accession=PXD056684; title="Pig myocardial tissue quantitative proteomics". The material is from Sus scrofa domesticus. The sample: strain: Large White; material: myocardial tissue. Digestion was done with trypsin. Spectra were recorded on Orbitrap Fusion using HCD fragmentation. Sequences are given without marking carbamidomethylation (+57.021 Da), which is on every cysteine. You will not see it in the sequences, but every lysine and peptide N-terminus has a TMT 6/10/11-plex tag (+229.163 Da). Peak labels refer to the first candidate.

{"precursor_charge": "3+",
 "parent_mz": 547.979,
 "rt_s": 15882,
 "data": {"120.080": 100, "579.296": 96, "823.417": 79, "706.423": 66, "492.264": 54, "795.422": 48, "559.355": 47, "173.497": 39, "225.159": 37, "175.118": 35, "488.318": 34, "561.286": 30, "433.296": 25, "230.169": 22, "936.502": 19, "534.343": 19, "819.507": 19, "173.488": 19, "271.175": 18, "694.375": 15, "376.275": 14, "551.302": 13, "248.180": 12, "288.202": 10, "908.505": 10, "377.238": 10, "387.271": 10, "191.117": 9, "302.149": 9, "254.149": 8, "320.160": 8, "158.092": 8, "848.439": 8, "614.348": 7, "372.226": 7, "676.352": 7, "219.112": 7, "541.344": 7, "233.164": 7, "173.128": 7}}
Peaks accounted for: 175.118: y1 | 288.202: y2 | 387.271: y3 | 488.318: y4 | 559.355: y5 | 706.423: y6 | 819.507: y7 | 377.238: b1 | 492.264: b2 | 579.296: b3 | 676.352: b4 | 823.417: b5 | 936.502: b6 | 158.092: y1-17 | 271.175: y2-17 | 541.344: y5-18 | 561.286: b3-18 | 551.302: a3 | 795.422: a5 | 908.505: a6 | 191.117: internal FA-28 | 219.112: internal FA | 302.149: internal FAT-18 | 320.160: internal FAT | 120.080: immonium F | 230.169: tag ion
First choice: FDSPFLFATVLR (0.99)
Chemical formula: C77[13C]4H121N16[15N]O19
Intensity explained: 78%
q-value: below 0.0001